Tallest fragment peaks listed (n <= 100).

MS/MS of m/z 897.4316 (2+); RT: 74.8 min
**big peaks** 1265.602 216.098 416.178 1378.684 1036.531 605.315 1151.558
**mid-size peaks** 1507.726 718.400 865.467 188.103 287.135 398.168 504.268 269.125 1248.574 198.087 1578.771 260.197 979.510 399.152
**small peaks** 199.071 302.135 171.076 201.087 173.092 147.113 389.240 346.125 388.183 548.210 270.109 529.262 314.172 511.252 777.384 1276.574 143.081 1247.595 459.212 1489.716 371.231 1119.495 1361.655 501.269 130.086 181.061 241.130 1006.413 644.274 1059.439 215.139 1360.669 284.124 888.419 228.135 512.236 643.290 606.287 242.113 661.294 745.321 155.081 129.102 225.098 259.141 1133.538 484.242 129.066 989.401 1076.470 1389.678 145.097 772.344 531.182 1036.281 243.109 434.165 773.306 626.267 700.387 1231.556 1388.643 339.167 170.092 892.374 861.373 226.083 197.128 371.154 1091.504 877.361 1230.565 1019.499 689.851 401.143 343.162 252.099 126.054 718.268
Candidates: {"NTAEINDGNFITDEIK": 0.99}
Modified residues: none
Elemental formula: C76H120N20O30
Calculated monoisotopic mass: 1792.8479 Da
Precursor error: +0.4 ppm
Intensity explained: 87%
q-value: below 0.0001
Protein match: ARC6 IMS domain-containing protein (KIW84_060142, A0A9D4W021)
Residues: 592-607
Protein's organism: Pisum sativum
Measured neutral mass: 1792.849 Da
Order not shown by the fragments: N1-T2
Peaks accounted for: 129.102 is y1-H2O; 130.086 is y1-NH3; 145.097 is TA-CO internal; 147.113 is y1; 155.081 is TA-H2O internal; 173.092 is TA internal; 188.103 is a2; 197.128 is IT-H2O internal; 198.087 is b2-H2O; 199.071 is b2-NH3; 201.087 is AE internal; 215.139 is IT internal; 216.098 is b2; 228.135 is IN internal; 259.141 is a3; 260.197 is y2; 269.125 is b3-H2O; 270.109 is b3-NH3; 284.124 is TAE-H2O internal; 287.135 is b3; 302.135 is TAE internal; 314.172 is AEI internal; 343.162 is IND internal; 346.125 is TDE internal; 371.231 is y3-H2O; 388.183 is a4; 389.240 is y3; 398.168 is b4-H2O; 399.152 is b4-NH3; 401.143 is NDGN internal; 416.178 is b4; 434.165 is DGNF internal; 459.212 is ITDE internal; 501.269 is a5; 504.268 is y4; 511.252 is b5-H2O; 512.236 is b5-NH3; 529.262 is b5; 605.315 is y5; 689.851 is y12^2; 700.387 is y6-H2O; 718.400 is y6; 865.467 is y7; 888.419 is precursor-H2O^2; 979.510 is y8; 1019.499 is y9-NH3; 1036.531 is y9; 1059.439 is b10-NH3; 1076.470 is b10; 1133.538 is y10-H2O; 1151.558 is y10; 1247.595 is y11-H2O; 1248.574 is y11-NH3; 1265.602 is y11; 1360.669 is y12-H2O; 1361.655 is y12-NH3; 1378.684 is y12; 1489.716 is y13-H2O; 1507.726 is y13; 1578.771 is y14

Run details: Organism: Lathyrus oleraceus. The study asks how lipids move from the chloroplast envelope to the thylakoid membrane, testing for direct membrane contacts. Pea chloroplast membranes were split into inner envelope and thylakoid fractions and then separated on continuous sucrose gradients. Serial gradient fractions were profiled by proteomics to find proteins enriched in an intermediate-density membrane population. Conditions of this sample: material: chloroplast membrane fraction; extract: sucrose gradient membrane fraction, in-gel tryptic digest. enzyme=trypsin. The mass spectrometer used for acquisition was Orbitrap Eclipse.